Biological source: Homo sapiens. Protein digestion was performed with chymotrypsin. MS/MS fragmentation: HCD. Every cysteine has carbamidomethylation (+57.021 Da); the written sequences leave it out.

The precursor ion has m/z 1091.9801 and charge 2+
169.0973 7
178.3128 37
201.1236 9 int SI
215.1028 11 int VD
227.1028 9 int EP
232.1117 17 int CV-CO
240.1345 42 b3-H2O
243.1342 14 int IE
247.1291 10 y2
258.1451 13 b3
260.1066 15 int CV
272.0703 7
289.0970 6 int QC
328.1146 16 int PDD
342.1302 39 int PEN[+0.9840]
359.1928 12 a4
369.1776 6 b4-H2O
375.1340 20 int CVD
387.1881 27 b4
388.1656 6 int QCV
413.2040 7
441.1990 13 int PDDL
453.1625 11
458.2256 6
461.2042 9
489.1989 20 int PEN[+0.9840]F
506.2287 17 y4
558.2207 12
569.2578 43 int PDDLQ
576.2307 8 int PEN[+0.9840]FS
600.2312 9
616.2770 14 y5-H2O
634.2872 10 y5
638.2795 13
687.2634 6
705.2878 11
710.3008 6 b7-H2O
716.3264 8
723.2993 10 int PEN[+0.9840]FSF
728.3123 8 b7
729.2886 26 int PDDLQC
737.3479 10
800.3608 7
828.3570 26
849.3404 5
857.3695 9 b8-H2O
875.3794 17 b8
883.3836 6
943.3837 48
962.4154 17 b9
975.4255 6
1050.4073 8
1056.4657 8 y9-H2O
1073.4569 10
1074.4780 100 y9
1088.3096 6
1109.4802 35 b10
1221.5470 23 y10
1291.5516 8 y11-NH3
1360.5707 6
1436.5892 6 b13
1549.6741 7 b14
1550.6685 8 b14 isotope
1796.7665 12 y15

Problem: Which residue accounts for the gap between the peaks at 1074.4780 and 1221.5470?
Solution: Taking the difference yields 147.0690, in agreement with phenylalanine (F), residue mass 147.0684.

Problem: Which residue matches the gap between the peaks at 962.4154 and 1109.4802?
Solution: The spacing comes out at 147.0648. That corresponds to phenylalanine (F), residue mass 147.0684.

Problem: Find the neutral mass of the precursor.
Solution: That works out to 2181.946 Da: (m/z − 1.00728) × 2.

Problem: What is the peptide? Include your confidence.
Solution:
- GSIEPEN[+0.9840]FSFPDDLQCVDL 95%

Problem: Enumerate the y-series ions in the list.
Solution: y2, y4, y5, y9, y10 and y15.